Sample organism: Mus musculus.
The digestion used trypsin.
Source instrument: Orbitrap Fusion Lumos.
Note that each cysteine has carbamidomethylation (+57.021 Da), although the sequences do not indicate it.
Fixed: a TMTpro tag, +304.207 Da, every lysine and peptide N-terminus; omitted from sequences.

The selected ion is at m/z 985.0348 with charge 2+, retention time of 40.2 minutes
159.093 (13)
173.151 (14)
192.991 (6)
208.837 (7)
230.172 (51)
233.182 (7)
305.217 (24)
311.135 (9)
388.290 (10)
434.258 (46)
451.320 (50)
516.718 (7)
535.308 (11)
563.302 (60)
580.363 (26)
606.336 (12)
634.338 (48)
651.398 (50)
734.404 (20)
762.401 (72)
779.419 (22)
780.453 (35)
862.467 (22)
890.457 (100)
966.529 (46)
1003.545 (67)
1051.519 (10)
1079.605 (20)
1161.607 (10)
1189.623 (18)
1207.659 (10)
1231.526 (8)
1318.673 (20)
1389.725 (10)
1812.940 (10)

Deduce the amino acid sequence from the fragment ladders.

Precursor at m/z 985.0348 and 2+, hence neutral mass 1968.055 Da.

We read the y series from the C-terminus, starting from water plus a proton (19.018):
y1 451.320: +432.302 = K(+304.21)
y2 580.363: +129.043 = E
y3 651.398: +71.035 = A
y4 780.453: +129.055 = E
y5 966.529: +186.076 = W
y6 1079.605: +113.076 = L/I
y7 1207.659: +128.054 = Q
Gap from the last y ion to MH+: 761.40 = an open gap

Reading the b ions from the N-terminus, with a proton (1.007) as the start:
b1 434.258: +433.251 = E with the terminal +304.21
b2 563.302: +129.044 = E
b3 634.338: +71.036 = A
b4 762.401: +128.063 = Q
b5 890.457: +128.056 = Q
b6 1003.545: +113.088 = L/I
b7 1189.623: +186.078 = W
b8 1318.673: +129.050 = E
The last b ion falls 632.38 short of MH+ minus water, which corresponds to an open gap

Peptide match EEAQQLWEAEK; calc. mass 1968.045 Da. The mass differences alone cannot distinguish L from I.

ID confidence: 99%
Annotation:
b5: 890.457
b4: 762.401
b6: 1003.545
b2: 563.302
y1: 451.320
y3: 651.398
b3: 634.338
b1: 434.258
y5: 966.529
y4: 780.453
y2: 580.363
cleaved tag: 305.217
a5: 862.467
a4: 734.404
y6: 1079.605
b8: 1318.673
b7: 1189.623
imm. W: 159.093
a3: 606.336
a2: 535.308
y9-NH3: 1389.725
y7: 1207.659